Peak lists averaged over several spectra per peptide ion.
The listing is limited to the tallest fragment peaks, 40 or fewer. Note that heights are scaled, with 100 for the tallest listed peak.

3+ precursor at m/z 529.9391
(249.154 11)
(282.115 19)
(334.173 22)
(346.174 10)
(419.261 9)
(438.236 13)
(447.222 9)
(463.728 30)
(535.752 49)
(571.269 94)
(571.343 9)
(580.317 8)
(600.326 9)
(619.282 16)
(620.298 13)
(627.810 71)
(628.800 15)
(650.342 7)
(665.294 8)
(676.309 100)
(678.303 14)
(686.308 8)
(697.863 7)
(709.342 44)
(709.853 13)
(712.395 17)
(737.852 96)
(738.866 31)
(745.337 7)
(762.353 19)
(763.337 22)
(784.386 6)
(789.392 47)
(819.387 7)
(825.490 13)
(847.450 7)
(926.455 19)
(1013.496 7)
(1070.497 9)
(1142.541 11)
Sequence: LGYLAGSHLGSWGGGR
Confidence: 99%
PTMs: none; Chemical formula: C71H106N22O20; Calculated mass: 1586.7954 Da; Order not shown by the fragments: S11-W12, G13-R16
Fragment assignments:
mz,ion
282.115,internal GSH
334.173,b3
346.174,y4
463.728,y9++
535.752,y11++
571.269,y12++
619.282,y6
627.810,y13++
676.309,y7
709.342,y14++
709.853,y14++ M+1
737.852,y15++
789.392,y8
926.455,y9
1013.496,y10
1070.497,y11

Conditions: The sample is from Zea mays. The method of fragmentation was CID.